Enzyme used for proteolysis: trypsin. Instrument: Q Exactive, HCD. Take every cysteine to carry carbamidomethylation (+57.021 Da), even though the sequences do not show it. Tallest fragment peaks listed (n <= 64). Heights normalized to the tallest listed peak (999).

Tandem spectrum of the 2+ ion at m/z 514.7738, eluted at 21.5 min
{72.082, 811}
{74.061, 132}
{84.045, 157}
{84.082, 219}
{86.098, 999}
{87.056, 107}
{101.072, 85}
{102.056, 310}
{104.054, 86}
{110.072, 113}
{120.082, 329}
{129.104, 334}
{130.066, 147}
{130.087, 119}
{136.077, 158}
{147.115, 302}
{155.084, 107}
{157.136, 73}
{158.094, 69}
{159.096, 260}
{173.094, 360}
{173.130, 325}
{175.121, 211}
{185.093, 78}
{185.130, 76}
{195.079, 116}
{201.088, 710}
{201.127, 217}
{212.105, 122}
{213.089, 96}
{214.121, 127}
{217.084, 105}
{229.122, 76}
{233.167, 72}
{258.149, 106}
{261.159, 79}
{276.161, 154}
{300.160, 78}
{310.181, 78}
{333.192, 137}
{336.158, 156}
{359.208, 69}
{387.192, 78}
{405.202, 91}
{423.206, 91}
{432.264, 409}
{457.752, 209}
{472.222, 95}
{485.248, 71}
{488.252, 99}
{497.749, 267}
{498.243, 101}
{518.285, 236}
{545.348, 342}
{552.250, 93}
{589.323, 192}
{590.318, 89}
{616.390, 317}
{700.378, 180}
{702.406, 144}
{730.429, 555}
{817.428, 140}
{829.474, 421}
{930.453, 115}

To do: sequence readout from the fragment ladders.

Precursor (2+) at m/z 514.7738: neutral mass 1027.533 Da.

y ions: C-terminus first, starting mass water plus a proton (19.018):
y1 147.115: +128.097 = K
y2 276.161: +129.046 = E
y3 405.202: +129.041 = E
y4 518.285: +113.083 = L/I
y5 589.323: +71.038 = A
y6 702.406: +113.083 = L/I
y7 817.428: +115.022 = D
Last y ion to whole peptide (MH+): 211.11 = a gap, perhaps N + P

Result: {211.11}DLALEEK, incomplete where a mass is shown. Leu and Ile weigh the same, so both are written L.

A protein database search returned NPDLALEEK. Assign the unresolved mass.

NP accounts for the 211.11 gap (calc. 211.096).
The whole peptide comes to 1027.519 Da, against 1027.533 measured.

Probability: 99%
Annotated peaks: 84.045 imm. E-H2O | 84.082 imm. K-NH3 | 86.098 imm. L/I | 87.056 a1 | 102.056 imm. E | 129.104 y1-H2O | 130.087 y1-NH3 | 147.115 y1 | 195.079 b2-NH3 | 212.105 b2 | 258.149 y2-H2O | 276.161 y2 | 300.160 internal DLA | 387.192 y3-H2O | 405.202 y3 | 457.752 y8²⁺ | 518.285 y4 | 589.323 y5 | 702.406 y6 | 817.428 y7